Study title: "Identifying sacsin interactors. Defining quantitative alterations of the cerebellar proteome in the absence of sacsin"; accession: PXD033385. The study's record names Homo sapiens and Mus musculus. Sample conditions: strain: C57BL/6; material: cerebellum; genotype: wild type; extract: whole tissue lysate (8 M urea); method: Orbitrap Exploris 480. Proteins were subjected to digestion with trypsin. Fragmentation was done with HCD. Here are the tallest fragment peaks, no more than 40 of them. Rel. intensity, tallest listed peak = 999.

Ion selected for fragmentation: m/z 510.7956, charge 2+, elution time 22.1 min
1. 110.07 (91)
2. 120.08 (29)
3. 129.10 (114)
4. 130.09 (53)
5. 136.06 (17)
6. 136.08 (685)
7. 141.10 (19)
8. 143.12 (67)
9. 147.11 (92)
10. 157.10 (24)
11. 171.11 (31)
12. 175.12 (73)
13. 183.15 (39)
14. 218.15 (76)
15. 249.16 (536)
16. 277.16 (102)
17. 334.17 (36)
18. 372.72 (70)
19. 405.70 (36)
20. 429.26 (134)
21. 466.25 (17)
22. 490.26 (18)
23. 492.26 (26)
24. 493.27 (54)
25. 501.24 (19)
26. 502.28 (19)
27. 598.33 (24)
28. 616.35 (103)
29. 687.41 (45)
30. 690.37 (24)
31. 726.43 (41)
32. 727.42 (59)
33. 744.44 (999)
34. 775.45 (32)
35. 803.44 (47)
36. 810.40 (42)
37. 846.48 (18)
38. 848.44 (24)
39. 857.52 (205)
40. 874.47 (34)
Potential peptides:
* YLGALREAK (confidence 0.99)
Mods: none | Formula: C46H77N13O13 | Calculated monoisotopic mass: 1019.5764 Da | Error: +0.3 ppm | Explained intensity: 84% | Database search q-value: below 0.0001 | Precursor neutral mass: 1019.577 Da | Order not shown by the fragments: A4-E7
Annotation: y1-H2O (129.10), y1-NH3 (130.09), Imm-Y (136.08), internal LG-CO (143.12), y1 (147.11), internal LG (171.11), y2 (218.15), a2 (249.16), b2 (277.16), b3 (334.17), y7^2+ (372.72), y8^2+ (429.26), precursor-NH3^2+ (502.28), y6 (687.41), y7-H2O (726.43), y7-NH3 (727.42), y7 (744.44), a7 (775.45), b7 (803.44), a8 (846.48), y8 (857.52), b8 (874.47)